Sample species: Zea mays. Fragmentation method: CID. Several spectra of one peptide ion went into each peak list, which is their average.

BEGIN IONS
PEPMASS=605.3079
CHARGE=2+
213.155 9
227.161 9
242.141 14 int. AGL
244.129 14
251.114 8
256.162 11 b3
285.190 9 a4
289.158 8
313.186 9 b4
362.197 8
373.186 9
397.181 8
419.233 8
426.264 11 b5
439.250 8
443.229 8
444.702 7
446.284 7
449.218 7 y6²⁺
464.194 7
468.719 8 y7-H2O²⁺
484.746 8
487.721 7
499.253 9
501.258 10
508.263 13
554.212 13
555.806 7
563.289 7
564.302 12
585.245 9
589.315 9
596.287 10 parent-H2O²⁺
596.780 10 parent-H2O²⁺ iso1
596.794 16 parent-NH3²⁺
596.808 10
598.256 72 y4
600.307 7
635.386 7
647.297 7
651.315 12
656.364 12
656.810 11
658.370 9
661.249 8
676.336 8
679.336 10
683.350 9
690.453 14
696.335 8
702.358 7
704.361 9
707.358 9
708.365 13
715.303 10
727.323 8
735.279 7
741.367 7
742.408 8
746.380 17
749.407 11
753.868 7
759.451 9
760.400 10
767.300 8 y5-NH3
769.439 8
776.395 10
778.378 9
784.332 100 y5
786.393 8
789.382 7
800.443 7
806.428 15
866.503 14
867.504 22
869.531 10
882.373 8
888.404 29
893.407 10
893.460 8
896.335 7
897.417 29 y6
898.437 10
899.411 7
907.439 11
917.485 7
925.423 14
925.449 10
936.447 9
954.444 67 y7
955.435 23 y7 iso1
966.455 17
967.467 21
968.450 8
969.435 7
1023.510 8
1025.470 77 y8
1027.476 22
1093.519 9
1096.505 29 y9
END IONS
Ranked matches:
  LAAGLWYMER - 99%
PTMs: none
Theoretical neutral mass: 1208.6012 Da
Explained intensity: 38%
Bonds covered: 6 of 9